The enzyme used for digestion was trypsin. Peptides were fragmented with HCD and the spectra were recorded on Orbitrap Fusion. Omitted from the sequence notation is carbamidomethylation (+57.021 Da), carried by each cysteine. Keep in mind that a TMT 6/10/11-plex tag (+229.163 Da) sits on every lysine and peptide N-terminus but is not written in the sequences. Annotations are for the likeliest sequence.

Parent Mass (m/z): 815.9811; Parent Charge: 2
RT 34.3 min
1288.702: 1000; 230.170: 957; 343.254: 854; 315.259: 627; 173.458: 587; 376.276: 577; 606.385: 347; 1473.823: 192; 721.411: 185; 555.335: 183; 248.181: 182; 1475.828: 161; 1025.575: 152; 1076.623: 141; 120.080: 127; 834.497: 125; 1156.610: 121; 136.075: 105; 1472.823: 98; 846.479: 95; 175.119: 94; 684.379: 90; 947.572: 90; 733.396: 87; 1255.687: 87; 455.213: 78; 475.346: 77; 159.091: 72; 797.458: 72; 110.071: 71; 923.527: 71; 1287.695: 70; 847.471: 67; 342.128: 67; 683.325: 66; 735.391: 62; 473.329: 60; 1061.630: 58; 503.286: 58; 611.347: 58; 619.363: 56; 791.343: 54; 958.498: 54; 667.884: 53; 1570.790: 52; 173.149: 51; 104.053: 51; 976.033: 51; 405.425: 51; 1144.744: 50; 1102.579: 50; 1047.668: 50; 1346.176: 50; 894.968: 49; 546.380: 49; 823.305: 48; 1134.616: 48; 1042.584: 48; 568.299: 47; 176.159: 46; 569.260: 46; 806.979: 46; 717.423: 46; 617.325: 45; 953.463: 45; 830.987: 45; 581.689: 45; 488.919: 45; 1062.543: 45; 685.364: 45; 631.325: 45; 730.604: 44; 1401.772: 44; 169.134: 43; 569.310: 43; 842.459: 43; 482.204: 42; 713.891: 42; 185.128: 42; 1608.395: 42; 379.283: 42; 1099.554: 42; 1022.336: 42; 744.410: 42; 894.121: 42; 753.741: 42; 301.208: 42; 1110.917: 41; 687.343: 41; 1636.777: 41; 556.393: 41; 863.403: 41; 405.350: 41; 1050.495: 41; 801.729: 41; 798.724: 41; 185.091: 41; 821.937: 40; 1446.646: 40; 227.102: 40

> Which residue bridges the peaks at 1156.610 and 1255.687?
Between the peaks lies a gap of 99.077, matching valine (V), for which the residue mass is 99.068.

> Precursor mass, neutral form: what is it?
First m/z − 1.00728, then × 2: 1629.948 Da.

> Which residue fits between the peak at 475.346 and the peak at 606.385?
Taking the difference yields 131.039, in agreement with methionine (M), residue mass 131.040.

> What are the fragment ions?
y_1 +K	376.276
y_2 +V	475.346
y_3 +M	606.385
y_4 +D	721.411
y_5 +I	834.497
y_6 +I	947.572
y_7 +E	1076.623
y_9 +PD	1288.702
b_1 +I	343.254
b_3 +PD	555.335
b_4 +E	684.379
b_5 +I	797.458
b_7 +ID	1025.575
b_8 +M	1156.610
b_9 +V	1255.687
a_1	315.259
precursor-H2O 2+	806.979
int PDE	342.128
int PDEI	455.213
int PDEII	568.299
int PDEIID	683.325
immonium M	104.053
intact tag	230.170

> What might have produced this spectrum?
IPDEIIDMVK
Certainty: near certain, 99%
Alternative assignments: none

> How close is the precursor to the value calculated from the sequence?
m/z calculated: 815.9781. Resulting error: +3.6 ppm.